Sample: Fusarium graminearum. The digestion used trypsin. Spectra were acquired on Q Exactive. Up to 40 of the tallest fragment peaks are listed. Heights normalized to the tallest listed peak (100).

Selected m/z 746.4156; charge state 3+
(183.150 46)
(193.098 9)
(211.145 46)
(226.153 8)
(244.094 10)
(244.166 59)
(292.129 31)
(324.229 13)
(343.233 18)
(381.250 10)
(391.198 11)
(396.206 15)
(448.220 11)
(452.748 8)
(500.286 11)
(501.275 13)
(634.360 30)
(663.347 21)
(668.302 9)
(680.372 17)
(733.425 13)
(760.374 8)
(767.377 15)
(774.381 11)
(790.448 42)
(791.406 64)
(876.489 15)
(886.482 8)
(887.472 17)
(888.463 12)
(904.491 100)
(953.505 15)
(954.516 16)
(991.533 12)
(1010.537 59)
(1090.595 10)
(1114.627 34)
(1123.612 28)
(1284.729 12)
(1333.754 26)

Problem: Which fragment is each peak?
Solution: y2 = 244.166 | y3 = 343.233 | y5 = 634.360 | y6 = 733.425 | y7 = 790.448 | y8 = 953.505 | y9 = 1010.537 | y10 = 1123.612 | y12 = 1333.754 | b5 = 500.286 | b6 = 663.347 | b7 = 791.406 | b7^2+ = 396.206 | b8 = 904.491 | b8^2+ = 452.748 | b9^2+ = 501.275 | b10 = 1114.627 | b12 = 1284.729 | y2-H2O = 226.153 | b7-NH3 = 774.381 | b8-H2O = 886.482 | b8-NH3 = 887.472 | a8 = 876.489 | int IP-CO = 183.150 | int IP = 211.145 | int YQ = 292.129 | int IPL = 324.229 | int PLLG = 381.250 | int VYQ = 391.198 | int GVYQ = 448.220 | y8 isotope = 954.516

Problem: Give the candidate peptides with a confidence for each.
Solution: {"KLNSGYQIPLLGYGVYQVPK": "very strong"}

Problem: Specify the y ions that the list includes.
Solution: y2, y3, y5, y6, y7, y8, y9, y10 and y12.

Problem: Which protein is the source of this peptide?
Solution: NADP-dependent oxidoreductase domain-containing protein (FUG_LOCUS477426, A0A2H3HH22, Gibberella zeae), residues 12 to 31.

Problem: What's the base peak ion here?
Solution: It is b8 at m/z 904.491: the first 8 residues (KLNSGYQI), charge 1+.